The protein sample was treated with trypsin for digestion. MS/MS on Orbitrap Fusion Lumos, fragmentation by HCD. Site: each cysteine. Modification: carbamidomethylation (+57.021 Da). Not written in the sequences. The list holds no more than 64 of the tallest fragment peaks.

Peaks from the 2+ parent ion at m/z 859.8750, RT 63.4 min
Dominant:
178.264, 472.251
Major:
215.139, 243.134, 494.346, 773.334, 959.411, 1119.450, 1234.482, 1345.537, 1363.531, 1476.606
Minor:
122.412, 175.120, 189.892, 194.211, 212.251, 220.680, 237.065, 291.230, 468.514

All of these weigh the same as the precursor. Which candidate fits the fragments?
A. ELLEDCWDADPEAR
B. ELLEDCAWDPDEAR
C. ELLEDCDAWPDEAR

It is A, ELLEDCWDADPEAR. Totals of matched b and y ions: 9 for A, 7 for B and 7 for C.

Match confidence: 0.90
What each peak is: 175.120 -> y1, 472.251 -> y4, 773.334 -> y7, 959.411 -> y8, 1119.450 -> y9, 1234.482 -> y10, 1363.531 -> y11, 1476.606 -> y12, 243.134 -> b2, 215.139 -> a2